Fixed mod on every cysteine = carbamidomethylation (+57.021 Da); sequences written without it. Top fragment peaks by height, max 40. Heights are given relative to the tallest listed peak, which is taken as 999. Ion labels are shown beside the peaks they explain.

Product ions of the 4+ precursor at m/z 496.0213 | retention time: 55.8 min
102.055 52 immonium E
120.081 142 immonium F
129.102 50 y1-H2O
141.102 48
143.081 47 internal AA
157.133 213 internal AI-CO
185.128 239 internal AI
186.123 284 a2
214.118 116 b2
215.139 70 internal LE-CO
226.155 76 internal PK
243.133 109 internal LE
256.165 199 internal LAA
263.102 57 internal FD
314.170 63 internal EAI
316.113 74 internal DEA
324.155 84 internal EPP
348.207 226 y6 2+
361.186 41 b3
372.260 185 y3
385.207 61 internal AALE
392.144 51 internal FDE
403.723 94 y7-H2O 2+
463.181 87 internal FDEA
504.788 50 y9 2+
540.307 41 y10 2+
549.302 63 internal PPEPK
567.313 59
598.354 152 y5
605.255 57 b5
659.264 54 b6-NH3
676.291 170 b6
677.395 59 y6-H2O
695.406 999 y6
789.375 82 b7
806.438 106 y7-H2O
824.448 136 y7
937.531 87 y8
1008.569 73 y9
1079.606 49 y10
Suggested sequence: NVFDEAILAALEPPEPKK
Assignment confidence: 99%
Chemical formula: C91H145N21O28
Theoretical neutral mass: 1980.0568 Da
Precursor mass error: -0.4 ppm
Explained intensity: 98%
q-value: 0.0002
Species: Homo sapiens
Neutral mass: 1980.056 Da
Order taken from the database: N1-V2, D4-E5, P14-E15, P16-K18

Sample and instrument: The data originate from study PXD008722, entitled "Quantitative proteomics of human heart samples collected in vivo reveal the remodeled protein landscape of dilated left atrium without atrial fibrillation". The sample under study is from Homo sapiens. Sample conditions: material: right atrium biopsy; clinical group: mitral valve regurgitation; fraction: 11. Digestion protease: trypsin. These are HCD spectra acquired on Q Exactive.